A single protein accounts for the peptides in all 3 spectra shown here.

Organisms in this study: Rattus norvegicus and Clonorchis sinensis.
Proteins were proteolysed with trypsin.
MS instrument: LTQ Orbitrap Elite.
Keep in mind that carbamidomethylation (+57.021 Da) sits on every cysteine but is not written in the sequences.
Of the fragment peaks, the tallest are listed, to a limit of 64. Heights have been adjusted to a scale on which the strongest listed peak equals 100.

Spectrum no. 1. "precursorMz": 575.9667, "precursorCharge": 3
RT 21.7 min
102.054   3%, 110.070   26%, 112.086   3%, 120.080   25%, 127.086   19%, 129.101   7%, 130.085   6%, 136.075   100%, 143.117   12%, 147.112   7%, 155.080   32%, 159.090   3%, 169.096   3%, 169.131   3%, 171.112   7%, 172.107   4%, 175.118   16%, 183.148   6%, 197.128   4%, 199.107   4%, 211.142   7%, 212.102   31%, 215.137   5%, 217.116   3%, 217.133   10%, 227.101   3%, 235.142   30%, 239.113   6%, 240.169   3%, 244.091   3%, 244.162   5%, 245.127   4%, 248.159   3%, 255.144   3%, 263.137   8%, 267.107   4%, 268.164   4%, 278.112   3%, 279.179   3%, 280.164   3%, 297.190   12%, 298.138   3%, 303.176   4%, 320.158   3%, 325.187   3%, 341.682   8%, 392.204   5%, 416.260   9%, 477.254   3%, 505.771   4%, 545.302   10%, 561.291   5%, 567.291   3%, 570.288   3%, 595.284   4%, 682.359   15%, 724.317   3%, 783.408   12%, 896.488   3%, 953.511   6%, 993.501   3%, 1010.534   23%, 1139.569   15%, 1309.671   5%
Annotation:
  175.118 y1 +R
  303.176 y2 +Q
  416.260 y3 +L
  545.302 y4 +E
  682.359 y5 +H
  341.682 y5++
  783.408 y6 +T
  392.204 y6++
  896.488 y7 +L
  953.511 y8 +G
  477.254 y8++
  1010.534 y9 +G
  505.771 y9++
  1139.569 y10 +E
  570.288 y10++
  1309.671 y12 +GL
  263.137 b2 +VY
  320.158 b3 +G
  993.501 y9-NH3
  561.291 y10-H2O++
  245.127 b2-H2O
  235.142 a2
  127.086 int GP-CO
  143.117 int GL-CO
  155.080 int GP
  171.112 int GL
  197.128 int LT-H2O
  212.102 int GPG
  215.137 int LT
  239.113 int TH
  244.091 int EGG
  267.107 int HE
  268.164 int PGL
  325.187 int GPGL
  102.054 imm. E
  110.070 imm. H
  112.086 imm. R-NH3
  136.075 imm. Y
Rank 1: VYGPGLEGGLTHELQR, confident

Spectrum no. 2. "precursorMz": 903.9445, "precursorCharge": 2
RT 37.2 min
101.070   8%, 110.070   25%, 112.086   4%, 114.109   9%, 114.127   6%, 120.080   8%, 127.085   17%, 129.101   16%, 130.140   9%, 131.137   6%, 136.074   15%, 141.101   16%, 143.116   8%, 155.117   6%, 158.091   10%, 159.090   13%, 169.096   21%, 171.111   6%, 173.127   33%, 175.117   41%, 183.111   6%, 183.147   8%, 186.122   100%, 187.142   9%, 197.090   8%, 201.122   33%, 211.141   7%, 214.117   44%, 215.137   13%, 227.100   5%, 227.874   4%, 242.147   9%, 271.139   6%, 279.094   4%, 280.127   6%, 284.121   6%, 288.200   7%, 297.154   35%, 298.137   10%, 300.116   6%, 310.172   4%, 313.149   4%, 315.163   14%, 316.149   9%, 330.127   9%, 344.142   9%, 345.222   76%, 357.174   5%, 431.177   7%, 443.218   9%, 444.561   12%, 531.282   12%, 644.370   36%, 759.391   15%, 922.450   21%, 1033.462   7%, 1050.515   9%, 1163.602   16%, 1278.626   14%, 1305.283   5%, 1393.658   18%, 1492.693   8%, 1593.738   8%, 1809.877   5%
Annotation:
  175.117 y1 +R
  288.200 y2 +L
  345.222 y3 +G
  531.282 y5 +AD
  644.370 y6 +L
  759.391 y7 +D
  922.450 y8 +Y
  1050.515 y9 +Q
  1163.602 y10 +L
  1278.626 y11 +D
  1393.658 y12 +D
  1492.693 y13 +V
  1593.738 y14 +T
  214.117 b2 +NV
  315.163 b3 +T
  158.091 y1-NH3
  443.218 y4-NH3
  197.090 b2-NH3
  297.154 b3-H2O
  298.137 b3-NH3
  186.122 a2
  143.116 int GL-CO
  171.111 int GL
  173.127 int VT-CO
  183.111 int VT-H2O
  201.122 int VT
  242.147 int LQ
  279.094 int YD
  316.149 int TVD
  330.127 int VDD
  344.142 int DDL
  357.174 int DLQ
  431.177 int TVDD
  101.070 imm. Q
  112.086 imm. R-NH3
  136.074 imm. Y
Rank 1: NVTVDDLQYDLADGLR, confident

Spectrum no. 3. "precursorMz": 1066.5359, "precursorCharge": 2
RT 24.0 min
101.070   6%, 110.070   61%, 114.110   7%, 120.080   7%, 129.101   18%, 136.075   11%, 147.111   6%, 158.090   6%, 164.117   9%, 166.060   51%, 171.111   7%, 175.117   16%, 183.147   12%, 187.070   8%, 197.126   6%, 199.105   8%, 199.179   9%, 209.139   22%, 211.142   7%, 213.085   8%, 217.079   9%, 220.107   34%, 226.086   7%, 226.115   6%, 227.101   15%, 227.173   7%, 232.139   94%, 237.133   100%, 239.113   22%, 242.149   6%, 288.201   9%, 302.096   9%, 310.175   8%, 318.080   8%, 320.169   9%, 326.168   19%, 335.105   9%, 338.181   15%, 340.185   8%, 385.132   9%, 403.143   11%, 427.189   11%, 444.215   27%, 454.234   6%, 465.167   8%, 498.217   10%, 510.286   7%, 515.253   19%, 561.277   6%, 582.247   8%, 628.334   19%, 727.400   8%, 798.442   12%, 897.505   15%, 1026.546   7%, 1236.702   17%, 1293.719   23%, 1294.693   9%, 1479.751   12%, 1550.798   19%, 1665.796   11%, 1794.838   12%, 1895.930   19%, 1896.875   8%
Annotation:
  175.117 y1 +R
  232.139 y2 +G
  444.215 y4 +PD
  515.253 y5 +A
  628.334 y6 +I
  727.400 y7 +V
  798.442 y8 +A
  897.505 y9 +V
  1026.546 y10 +E
  1236.702 y12 +PL
  1293.719 y13 +G
  1479.751 y15 +GE
  1550.798 y16 +A
  1895.930 y19 +TED
  237.133 b2 +VH
  338.181 b3 +T
  582.247 b5 +ED
  158.090 y1-NH3
  427.189 y4-NH3
  320.169 b3-H2O
  209.139 a2
  171.111 int VA
  183.147 int PL-CO
  187.070 int DA
  211.142 int PL
  213.085 int PD
  239.113 int HT
  340.185 int PLE
  510.286 int PLEVA
  110.070 imm. H
Rank 1: VHTEDAGEGPLEVAVIAPDGR, confident

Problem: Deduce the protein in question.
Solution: Filamin (CLF_101494, G7Y5W0, Clonorchis sinensis).